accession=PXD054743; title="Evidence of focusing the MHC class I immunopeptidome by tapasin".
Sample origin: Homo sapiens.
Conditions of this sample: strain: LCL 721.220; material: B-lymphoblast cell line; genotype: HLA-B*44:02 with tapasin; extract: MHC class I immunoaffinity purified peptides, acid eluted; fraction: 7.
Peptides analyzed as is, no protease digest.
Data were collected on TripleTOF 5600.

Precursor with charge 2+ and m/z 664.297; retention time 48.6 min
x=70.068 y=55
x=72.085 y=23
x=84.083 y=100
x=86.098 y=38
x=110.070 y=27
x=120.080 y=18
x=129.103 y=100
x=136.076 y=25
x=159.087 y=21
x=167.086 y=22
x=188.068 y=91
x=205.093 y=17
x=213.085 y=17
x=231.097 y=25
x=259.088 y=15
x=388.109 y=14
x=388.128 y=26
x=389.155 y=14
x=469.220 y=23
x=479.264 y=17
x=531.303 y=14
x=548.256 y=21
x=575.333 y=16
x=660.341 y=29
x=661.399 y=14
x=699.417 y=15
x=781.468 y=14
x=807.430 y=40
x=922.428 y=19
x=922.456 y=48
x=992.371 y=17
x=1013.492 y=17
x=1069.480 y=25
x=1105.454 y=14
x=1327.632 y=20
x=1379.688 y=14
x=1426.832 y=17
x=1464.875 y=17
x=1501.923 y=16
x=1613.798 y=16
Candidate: EEM(+15.99)DFERGIW
Probability correct: 90%
PTMs: oxidation on M3
Formula: C58H82N14O20S
Calculated mass: 1326.5551 Da
Bond coverage: 5 of 9
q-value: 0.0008
Residues whose order the peaks leave open: R7-W10
Identified fragments:
531.303,y4
660.341,y5
807.430,y6
922.428,y7
1069.480,y8
259.088,b2
992.371,b8-H2O
1105.454,b9-H2O
231.097,a2
86.098,immonium L/I
120.080,immonium F